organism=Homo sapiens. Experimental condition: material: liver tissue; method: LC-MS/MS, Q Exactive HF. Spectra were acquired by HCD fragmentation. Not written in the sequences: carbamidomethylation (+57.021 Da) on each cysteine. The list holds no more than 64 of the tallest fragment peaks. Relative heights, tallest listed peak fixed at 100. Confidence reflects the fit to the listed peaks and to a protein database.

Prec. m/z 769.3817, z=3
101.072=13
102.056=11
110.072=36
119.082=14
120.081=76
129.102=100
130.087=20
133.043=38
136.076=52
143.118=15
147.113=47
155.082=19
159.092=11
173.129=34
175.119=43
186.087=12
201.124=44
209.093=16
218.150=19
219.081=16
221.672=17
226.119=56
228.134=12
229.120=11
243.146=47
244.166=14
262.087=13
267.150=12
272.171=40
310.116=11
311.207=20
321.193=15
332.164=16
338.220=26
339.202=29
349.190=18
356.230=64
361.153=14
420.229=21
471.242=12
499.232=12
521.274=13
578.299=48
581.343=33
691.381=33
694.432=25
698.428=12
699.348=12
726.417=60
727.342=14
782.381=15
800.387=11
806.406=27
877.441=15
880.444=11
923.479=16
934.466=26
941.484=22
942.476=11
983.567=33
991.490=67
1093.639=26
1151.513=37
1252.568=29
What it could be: {"NKLPGAICSLTCGGADIGTAMAK": "99%"}
Elemental formula: C95H164N28O32S3
Explained intensity: 60%
Bonds covered: 18 of 22
From protein: Alpha-aminoadipic semialdehyde dehydrogenase (ALDH7A1, P49419)
Order taken from the database: N1-K2, P4-A6, C8-S9
What each peak is: 147.11 (y1+), 218.15 (y2+), 349.19 (y3+), 420.23 (y4+), 521.27 (y5+), 578.30 (y6+), 691.38 (y7+), 806.41 (y8+), 877.44 (y9+), 934.47 (y10+), 991.49 (y11+), 1151.51 (y12+), 1252.57 (y13+), 243.15 (b2+), 356.23 (b3+), 581.34 (b6+), 694.43 (b7+), 941.48 (b9+), 471.24 (b9++), 129.10 (y1-H2O+), 130.09 (y1-NH3+), 201.12 (y2-NH3+), 332.16 (y3-NH3+), 226.12 (b2-NH3+), 338.22 (b3-H2O+), 339.20 (b3-NH3+), 923.48 (b9-H2O+), 155.08 (PG internal), 186.09 (GGA internal), 229.12 (DI internal), 262.09 (TC internal), 361.15 (ICS internal), 499.23 (PGAIC internal), 133.04 (C(cam) immonium)